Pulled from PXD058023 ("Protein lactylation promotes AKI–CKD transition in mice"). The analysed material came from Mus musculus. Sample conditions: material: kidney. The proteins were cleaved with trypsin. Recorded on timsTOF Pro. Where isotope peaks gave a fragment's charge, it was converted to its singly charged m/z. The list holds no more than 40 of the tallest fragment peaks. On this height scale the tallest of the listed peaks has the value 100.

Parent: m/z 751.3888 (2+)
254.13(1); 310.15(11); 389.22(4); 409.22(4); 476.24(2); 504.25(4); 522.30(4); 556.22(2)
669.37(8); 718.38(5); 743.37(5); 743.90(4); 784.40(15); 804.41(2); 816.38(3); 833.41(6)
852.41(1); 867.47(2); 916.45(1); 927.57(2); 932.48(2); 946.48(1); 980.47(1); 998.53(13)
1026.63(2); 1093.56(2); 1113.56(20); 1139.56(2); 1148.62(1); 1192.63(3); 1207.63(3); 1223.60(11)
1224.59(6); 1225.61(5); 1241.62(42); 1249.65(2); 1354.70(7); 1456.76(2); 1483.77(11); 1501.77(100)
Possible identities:
- FLQDK(hib)DFLVGPH (prob. 90%)
PTMs: hydroxyisobutyrylation on K5; Monoisotopic mass: 1500.7613 Da; Precursor error: +1.2 ppm; Intensity explained: 84%; Backbone bonds with an ion: 10 of 11; From protein: Glutathione S-transferase theta-1 (Gstt1, Q64471); Position in protein: 151-162; Protein's organism: Mus musculus; Cleavage: one end was not made by the enzyme; Residues whose order the peaks leave open: P11-H12
Identified fragments:
254.13(1) <?>; 310.15(11) <y3>; 389.22(4) <b3>; 409.22(4) <y4>; 476.24(2) <?>; 504.25(4) <b4>; 522.30(4) <y5>; 556.22(2) <?>
669.37(8) <y6>; 718.38(5) <b5>; 743.37(5) <?>; 743.90(4) <?>; 784.40(15) <y7>; 804.41(2) <?>; 816.38(3) <b6-NH3>; 833.41(6) <b6>
852.41(1) <?>; 867.47(2) <?>; 916.45(1) <?>; 927.57(2) <?>; 932.48(2) <?>; 946.48(1) <?>; 980.47(1) <b7>; 998.53(13) <y8>
1026.63(2) <?>; 1093.56(2) <b8>; 1113.56(20) <y9>; 1139.56(2) <?>; 1148.62(1) <?>; 1192.63(3) <b9>; 1207.63(3) <?>; 1223.60(11) <y10-H2O>
1224.59(6) <y10-NH3>; 1225.61(5) <?>; 1241.62(42) <y10>; 1249.65(2) <b10>; 1354.70(7) <y11>; 1456.76(2) <?>; 1483.77(11) <?>; 1501.77(100) <p>